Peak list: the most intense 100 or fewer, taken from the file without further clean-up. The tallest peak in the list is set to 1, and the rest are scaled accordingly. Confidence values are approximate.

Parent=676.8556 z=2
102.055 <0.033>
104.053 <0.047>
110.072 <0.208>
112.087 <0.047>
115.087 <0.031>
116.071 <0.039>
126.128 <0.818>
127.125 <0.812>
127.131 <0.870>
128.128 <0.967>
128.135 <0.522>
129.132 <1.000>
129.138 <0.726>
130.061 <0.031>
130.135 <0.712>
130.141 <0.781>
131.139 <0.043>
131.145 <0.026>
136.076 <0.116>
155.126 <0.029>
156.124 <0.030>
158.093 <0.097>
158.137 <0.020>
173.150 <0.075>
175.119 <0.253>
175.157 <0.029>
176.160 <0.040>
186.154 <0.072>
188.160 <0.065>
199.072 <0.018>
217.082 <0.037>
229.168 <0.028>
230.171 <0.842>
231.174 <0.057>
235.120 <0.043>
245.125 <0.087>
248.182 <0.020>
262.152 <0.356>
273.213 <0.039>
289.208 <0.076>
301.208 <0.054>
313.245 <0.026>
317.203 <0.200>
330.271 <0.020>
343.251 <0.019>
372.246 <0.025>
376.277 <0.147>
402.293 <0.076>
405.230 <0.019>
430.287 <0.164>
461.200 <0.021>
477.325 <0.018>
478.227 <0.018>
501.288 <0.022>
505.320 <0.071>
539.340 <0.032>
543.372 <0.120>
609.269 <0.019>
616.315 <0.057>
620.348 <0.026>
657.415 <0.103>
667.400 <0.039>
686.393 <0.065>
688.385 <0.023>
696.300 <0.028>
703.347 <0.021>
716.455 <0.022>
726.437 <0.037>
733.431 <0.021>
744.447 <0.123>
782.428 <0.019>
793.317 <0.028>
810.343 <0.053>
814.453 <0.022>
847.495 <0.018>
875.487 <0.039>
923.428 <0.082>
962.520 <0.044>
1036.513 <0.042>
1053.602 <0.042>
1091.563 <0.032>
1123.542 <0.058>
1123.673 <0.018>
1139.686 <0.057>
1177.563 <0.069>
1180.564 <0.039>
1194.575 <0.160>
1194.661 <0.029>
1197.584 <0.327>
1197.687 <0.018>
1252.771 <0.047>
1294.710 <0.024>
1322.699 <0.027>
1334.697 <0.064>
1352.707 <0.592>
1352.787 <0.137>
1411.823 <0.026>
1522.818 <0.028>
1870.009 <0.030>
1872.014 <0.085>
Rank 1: (tmt)-SIINSMSESR
Assignment confidence: high, 99%
Modified residues: a TMT 6/10/11-plex tag on the N-terminus
Chemical formula: C52[13C]4H98N15[15N]O20S
Calculated mass: 1351.6969 Da
Intensity explained: 79%
Protein's organism: Homo sapiens
Order not fixed by the main ion series: none
Assigned peaks:
tag reporter 129.132
tag reporter 128.128
tag reporter 127.131
tag ion 230.171
tag reporter 126.128
tag reporter 127.125
tag reporter 130.141
tag reporter 129.138
tag reporter 130.135
parent 1352.707
tag reporter 128.135
y2 262.152
y1 175.119
b1 317.203
b2 430.287
b5 744.447
b3 543.372
b4 657.415
y1-NH3 158.093
y2-NH3 245.125
y8 923.428
a1 289.208
a2 402.293
tag ion iso1 231.174
y7 810.343
imm. R-NH3 112.087
imm. M 104.053
b7 962.520
tag reporter 131.139
y9 1036.513
b6 875.487
b5-H2O 726.437
imm. E 102.055
b8 1091.563
y7-NH3 793.317
y6 696.300
tag reporter 131.145
a5 716.455
y4-NH3 461.200
y5 609.269
y4 478.227
a6 847.495

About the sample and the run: Organism of origin: Homo sapiens. Conditions of this sample: strain: iPSC line with NKX2-1 GFP and SFTPC tdTomato reporters; material: iPSC-derived alveolar epithelial type 2 cells; genotype: doxycycline-inducible KRAS G12D in AAVS1; extract: whole proteome; tmt mix: doxycycline vs vehicle. Enzyme used for proteolysis: trypsin. What were the spectra measured on? Q Exactive HF-X. Fragment m/z values are singly charged equivalents where a charge could be assigned, and as recorded otherwise.